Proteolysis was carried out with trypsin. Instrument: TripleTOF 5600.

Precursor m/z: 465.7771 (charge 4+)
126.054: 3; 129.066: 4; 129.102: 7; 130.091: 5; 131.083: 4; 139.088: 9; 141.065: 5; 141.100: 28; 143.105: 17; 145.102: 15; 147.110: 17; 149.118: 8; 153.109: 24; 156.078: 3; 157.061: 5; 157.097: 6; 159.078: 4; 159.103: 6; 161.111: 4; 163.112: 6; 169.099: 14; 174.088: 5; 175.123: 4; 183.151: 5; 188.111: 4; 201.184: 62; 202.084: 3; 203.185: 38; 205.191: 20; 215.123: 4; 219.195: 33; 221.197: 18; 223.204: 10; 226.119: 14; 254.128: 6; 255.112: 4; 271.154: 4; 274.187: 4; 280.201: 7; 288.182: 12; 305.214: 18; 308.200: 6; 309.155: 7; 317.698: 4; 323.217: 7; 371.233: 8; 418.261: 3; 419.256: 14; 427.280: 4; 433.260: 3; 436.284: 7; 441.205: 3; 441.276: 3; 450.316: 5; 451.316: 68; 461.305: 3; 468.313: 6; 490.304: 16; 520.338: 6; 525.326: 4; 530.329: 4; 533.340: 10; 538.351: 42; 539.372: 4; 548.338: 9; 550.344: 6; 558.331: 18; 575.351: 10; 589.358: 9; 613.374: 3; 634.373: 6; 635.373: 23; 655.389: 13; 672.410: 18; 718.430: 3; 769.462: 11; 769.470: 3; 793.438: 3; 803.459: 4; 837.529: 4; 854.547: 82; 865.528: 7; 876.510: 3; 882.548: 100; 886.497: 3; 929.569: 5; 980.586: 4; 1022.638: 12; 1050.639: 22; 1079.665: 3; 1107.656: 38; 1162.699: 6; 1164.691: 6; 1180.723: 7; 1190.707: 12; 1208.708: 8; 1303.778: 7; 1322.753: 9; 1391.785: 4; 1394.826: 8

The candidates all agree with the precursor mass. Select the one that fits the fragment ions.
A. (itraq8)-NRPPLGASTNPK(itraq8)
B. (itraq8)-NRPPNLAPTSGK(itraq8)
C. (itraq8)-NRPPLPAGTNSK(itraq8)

Selected: C, (itraq8)-NRPPLPAGTNSK(itraq8). How many b and y ions does each candidate match? 7 for A, 7 for B and 13 for C.

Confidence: 0.99
Ion assignments: 451.316 y1, 538.351 y2, 419.256 b1, 575.351 b2, 288.182 b2(2+), 672.410 b3, 769.462 b4, 882.548 b5, 490.304 b6(2+), 1050.639 b7, 1107.656 b8, 1208.708 b9, 1322.753 b10, 520.338 y2-H2O, 635.373 y3-NH3, 317.698 y3-H2O(2+), 793.438 y5-NH3, 558.331 b2-NH3, 655.389 b3-NH3, 865.528 b5-NH3, 433.260 b5-NH3(2+), 1190.707 b9-H2O, 854.547 a5, 1022.638 a7, 1079.665 a8, 226.119 internal PAG, 308.200 internal PPL, 305.214 intact tag